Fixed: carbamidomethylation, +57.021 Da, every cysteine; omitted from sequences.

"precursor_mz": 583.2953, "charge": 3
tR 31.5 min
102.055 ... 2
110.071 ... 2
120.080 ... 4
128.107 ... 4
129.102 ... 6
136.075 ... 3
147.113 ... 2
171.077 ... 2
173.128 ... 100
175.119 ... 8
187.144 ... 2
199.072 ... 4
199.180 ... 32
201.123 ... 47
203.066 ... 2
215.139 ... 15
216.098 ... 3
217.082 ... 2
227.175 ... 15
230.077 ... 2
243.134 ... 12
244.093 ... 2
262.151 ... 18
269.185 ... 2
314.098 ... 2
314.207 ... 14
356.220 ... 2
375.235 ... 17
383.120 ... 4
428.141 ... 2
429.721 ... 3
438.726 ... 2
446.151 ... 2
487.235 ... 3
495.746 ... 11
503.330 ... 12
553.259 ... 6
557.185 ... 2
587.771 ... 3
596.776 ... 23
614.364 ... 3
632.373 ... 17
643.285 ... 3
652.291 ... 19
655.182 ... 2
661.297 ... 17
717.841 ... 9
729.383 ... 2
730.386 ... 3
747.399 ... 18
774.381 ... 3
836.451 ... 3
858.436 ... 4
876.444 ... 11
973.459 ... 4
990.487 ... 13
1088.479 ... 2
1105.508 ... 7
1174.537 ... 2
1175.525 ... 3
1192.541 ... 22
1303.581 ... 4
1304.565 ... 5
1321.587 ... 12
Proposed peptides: {"SILLESDNEDEKLSR": "99%"}
Mods: none
Formula: C72H122N20O30
Calculated monoisotopic mass: 1746.8636 Da
Precursor error: +0.3 ppm
Observed mass: 1746.864 Da
Labelled peaks: 175.119: y1 | 262.151: y2 | 375.235: y3 | 503.330: y4 | 632.373: y5 | 747.399: y6 | 876.444: y7 | 438.726: y7++ | 990.487: y8 | 495.746: y8++ | 1105.508: y9 | 553.259: y9++ | 1192.541: y10 | 596.776: y10++ | 1321.587: y11 | 661.297: y11++ | 717.841: y12++ | 774.381: y13++ | 201.123: b2 | 314.207: b3 | 614.364: y5-H2O | 729.383: y6-H2O | 858.436: y7-H2O | 429.721: y7-H2O++ | 973.459: y8-NH3 | 487.235: y8-NH3++ | 1088.479: y9-NH3 | 1174.537: y10-H2O | 1175.525: y10-NH3 | 587.771: y10-H2O++ | 1303.581: y11-H2O | 1304.565: y11-NH3 | 652.291: y11-H2O++ | 173.128: a2 | 199.072: int ES-H2O | 199.180: int IL-CO | 203.066: int SD | 215.139: int LE-CO | 216.098: int NE-CO | 217.082: int ES | 227.175: int IL | 230.077: int DN | 243.134: int LE | 244.093: int NE | 356.220: int LLE | 446.151: int ESDN | 102.055: imm(E)

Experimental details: Fragmented using HCD. Source: synthetic peptides.